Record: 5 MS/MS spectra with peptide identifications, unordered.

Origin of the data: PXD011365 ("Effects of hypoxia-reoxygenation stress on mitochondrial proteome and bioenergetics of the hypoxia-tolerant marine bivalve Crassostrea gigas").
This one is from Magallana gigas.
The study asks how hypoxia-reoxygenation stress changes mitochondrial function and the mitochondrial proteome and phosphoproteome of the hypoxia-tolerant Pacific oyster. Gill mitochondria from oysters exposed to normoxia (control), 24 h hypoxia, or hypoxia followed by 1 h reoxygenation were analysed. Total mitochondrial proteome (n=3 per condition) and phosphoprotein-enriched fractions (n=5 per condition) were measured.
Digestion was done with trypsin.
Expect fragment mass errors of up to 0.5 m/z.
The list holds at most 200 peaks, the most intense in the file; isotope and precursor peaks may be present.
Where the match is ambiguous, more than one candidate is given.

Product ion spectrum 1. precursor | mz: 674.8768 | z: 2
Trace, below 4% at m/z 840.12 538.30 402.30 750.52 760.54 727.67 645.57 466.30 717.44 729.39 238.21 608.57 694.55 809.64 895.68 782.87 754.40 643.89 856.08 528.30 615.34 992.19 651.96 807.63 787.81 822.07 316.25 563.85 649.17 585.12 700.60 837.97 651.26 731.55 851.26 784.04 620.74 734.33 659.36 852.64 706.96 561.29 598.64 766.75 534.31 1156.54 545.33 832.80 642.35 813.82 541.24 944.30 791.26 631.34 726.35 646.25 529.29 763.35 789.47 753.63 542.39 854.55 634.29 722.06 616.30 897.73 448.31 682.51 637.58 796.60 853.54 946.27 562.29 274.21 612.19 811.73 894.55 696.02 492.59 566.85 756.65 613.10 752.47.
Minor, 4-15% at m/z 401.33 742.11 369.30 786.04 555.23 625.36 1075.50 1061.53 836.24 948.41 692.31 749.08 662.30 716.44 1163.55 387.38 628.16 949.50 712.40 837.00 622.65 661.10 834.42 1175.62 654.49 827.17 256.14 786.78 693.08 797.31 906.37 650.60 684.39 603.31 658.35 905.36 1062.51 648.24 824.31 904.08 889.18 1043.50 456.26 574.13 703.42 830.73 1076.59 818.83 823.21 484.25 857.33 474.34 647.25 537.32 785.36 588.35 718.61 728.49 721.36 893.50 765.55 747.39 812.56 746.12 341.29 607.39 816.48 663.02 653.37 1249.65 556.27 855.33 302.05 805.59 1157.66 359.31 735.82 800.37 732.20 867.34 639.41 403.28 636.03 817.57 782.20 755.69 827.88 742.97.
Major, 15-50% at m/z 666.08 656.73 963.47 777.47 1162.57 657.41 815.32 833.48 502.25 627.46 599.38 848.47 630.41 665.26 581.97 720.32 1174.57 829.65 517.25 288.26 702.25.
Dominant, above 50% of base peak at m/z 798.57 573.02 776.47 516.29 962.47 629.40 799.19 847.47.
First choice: VSSLDAFLDLIR
Match confidence: almost certain
Next best: n/a
Order not fixed by the main ion series: none
Peak identities:
ion	m/z
y2	288.26
y3	401.33
y4	516.29
y5	629.40
y6	776.47
y7	847.47
y8	962.47
y9	1075.50
y10	1162.57
y10++	581.97
y11	1249.65
y11++	625.36
b3	274.21
b5	502.25
b7	720.32
b8	833.48
b9	948.41
b10	1061.53
b11	1174.57
b3-H2O	256.14
b5-H2O	484.25
b6-H2O	555.23
b7-H2O	702.25
b8-H2O	815.32
b10-H2O	1043.50
a7	692.31
p-H2O++	666.08
y3 M+1	402.30
y4 M+1	517.25
b6-H2O M+1	556.27
y5 M+1	630.41
b7-H2O M+1	703.42
b7 M+1	721.36
y6 M+1	777.47
b8-H2O M+1	816.48
b8 M+1	834.42
y7 M+1	848.47
b9 M+1	949.50
y8 M+1	963.47
b10 M+1	1062.51
y9 M+1	1076.59
y10 M+1	1163.55
b11 M+1	1175.62

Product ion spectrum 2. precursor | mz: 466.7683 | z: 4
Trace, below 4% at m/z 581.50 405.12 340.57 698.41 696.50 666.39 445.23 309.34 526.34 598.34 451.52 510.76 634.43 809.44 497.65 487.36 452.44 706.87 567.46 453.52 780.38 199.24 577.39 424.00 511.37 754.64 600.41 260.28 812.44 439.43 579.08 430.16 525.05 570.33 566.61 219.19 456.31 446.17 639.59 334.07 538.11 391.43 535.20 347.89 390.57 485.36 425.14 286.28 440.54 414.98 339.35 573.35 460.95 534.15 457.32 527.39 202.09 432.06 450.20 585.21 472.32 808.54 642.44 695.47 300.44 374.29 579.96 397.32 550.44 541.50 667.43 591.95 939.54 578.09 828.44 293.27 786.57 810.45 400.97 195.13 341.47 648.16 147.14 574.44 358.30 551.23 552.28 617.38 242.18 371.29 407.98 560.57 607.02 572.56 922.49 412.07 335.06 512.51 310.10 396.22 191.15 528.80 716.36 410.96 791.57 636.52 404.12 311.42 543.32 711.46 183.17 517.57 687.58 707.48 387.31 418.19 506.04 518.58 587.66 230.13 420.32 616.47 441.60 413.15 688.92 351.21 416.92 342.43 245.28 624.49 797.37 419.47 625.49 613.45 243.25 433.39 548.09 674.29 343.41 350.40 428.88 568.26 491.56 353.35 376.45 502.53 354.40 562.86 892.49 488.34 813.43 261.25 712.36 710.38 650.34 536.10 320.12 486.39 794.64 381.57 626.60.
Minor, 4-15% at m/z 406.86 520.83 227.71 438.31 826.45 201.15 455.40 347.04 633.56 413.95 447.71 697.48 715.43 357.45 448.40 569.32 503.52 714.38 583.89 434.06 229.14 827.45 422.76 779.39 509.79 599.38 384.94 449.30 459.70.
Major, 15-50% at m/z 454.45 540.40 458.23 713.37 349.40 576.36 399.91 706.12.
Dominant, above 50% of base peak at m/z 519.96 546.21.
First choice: DLKLENLLLDKDGHIK
Match confidence: almost certain
Next best: n/a
Species: Magallana gigas
Order not fixed by the main ion series: D1-L2, L4-E5, G13-H14, I15-K16
Peak identities:
ion	m/z
y2	260.28
y4	454.45
y4++	227.71
y5	569.32
y6	697.48
y6++	349.40
y7	812.44
y7++	406.86
y9++	519.96
y9+++	347.04
y10++	576.36
y11++	633.56
y13++	754.64
y14+++	546.21
b2	229.14
b5	599.38
b6	713.37
b7	826.45
b7++	413.95
b12++	706.12
a2	201.15
y4 M+1	455.40
y5 M+1	570.33
b5 M+1	600.41
y6 M+1	698.41
b6 M+1	714.38
y7 M+1	813.43
b7 M+1	827.45

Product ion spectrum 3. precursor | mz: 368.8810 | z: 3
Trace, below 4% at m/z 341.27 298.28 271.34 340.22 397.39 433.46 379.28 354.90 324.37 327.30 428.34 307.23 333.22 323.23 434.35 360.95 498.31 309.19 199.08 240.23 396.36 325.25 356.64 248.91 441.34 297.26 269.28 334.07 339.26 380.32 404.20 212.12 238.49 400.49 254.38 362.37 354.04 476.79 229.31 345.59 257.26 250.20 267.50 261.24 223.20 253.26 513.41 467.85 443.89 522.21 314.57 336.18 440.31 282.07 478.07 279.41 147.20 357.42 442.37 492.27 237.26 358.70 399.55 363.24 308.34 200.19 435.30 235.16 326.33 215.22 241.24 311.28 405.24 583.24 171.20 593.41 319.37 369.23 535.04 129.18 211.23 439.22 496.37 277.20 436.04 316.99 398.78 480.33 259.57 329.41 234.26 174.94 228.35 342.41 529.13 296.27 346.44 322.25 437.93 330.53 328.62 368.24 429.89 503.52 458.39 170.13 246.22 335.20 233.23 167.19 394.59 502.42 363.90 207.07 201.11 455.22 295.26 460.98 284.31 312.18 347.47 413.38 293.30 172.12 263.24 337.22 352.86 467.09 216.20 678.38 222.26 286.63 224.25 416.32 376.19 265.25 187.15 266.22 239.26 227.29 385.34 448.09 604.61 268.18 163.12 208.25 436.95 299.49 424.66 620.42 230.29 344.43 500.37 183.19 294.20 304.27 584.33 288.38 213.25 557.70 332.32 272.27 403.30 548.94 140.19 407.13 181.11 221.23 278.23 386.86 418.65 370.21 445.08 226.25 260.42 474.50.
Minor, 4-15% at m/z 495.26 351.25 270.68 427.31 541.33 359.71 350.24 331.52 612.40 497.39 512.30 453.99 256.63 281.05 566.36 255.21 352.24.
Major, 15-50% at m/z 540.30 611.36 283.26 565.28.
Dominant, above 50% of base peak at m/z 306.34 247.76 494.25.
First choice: VVDLLAPYSK
Match confidence: almost certain
Next best: n/a
Order not fixed by the main ion series: D3-L5, Y8-K10
Peak identities:
ion	m/z
y4	494.25
y4++	247.76
y5	565.28
y5++	283.26
y8++	453.99
b5	540.30
b5++	270.68
b6	611.36
b6++	306.34
b7++	354.90
y3-H2O	379.28
b4 or b8-H2O++	427.31
y4 M+1	495.26
b5 M+1	541.33
y5 M+1	566.36
b6 M+1	612.40

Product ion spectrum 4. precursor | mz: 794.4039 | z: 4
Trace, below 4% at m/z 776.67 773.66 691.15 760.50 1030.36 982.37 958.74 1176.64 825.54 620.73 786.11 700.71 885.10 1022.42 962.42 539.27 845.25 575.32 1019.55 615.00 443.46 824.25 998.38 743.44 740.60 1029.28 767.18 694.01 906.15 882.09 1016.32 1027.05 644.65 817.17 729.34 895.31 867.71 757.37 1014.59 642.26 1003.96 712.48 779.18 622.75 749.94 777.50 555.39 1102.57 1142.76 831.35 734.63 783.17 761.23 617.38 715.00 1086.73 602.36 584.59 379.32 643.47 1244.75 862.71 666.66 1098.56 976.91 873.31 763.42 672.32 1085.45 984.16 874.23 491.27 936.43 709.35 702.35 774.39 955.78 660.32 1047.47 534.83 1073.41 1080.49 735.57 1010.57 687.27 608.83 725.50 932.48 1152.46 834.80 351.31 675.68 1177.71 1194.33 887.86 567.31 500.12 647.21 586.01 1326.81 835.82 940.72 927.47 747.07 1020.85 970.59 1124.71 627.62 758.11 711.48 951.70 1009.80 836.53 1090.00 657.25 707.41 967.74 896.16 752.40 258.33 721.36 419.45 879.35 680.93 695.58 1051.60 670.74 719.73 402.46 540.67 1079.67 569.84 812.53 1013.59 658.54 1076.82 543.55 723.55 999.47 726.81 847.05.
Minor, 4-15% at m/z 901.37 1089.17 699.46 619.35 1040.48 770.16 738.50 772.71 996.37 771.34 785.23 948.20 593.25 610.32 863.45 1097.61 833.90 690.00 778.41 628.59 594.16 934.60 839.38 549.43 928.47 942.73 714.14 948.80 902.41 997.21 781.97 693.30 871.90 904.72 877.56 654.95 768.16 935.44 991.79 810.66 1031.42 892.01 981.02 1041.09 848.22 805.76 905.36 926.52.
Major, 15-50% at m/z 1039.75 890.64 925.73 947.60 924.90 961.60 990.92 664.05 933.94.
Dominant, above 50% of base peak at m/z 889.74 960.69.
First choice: TDNSELQPLVSAAAPAAAAVVTQDDHGSPTIK
Match confidence: highly likely
Next best: n/a
Order not fixed by the main ion series: T1-L6, Q7-L9, V10-S11, P15-H26, G27-K32
Peak identities:
ion	m/z
y6	602.36
y18++	889.74
y19++	924.90
y20++	960.69
y21++	996.37
y23++	1089.17
b6	660.32
b13++	664.05
y15++ or b7-H2O	770.16
y22++ or b22++	1039.75

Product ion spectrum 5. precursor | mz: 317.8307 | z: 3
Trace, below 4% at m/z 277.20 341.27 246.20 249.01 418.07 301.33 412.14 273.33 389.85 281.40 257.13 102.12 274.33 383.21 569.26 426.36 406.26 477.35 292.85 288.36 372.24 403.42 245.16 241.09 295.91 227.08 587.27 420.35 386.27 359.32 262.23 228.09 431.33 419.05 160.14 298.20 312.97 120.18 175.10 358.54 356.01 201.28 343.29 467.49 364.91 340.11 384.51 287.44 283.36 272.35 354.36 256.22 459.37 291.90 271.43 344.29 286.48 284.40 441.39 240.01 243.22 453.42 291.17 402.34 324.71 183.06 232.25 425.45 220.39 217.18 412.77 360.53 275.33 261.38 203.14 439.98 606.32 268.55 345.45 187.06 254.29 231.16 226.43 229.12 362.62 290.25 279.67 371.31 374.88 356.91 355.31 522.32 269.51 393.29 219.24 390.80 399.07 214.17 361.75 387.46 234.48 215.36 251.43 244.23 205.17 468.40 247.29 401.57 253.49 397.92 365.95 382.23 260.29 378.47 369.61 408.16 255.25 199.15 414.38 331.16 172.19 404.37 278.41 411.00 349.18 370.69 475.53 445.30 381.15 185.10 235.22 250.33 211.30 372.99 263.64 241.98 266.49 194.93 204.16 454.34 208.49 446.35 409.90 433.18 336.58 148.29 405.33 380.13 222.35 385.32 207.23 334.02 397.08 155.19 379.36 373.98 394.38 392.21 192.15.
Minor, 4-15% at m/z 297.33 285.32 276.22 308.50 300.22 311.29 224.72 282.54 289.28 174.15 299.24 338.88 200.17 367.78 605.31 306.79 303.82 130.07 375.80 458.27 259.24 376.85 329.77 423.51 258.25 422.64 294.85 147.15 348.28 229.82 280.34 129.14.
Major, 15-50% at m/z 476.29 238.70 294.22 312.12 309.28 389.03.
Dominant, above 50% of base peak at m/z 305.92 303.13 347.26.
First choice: KAFEEAEK
Match confidence: highly likely
Next best: NVYVEAEK, less likely
More than one peptide fits the precursor and some of the fragments.
Order not fixed by the main ion series: K1-A2, F3-A6
Peak identities under the best match:
ion	m/z
y1	147.15
y2	276.22
b2	200.17
b3++ or y3++	174.15
y4++ or b4++	238.70
b5-H2O++ or y5-H2O++	294.22
y5++ or b5++	303.13
y3 or b3	347.26
y4 or b4	476.29
p-H2O+++	312.12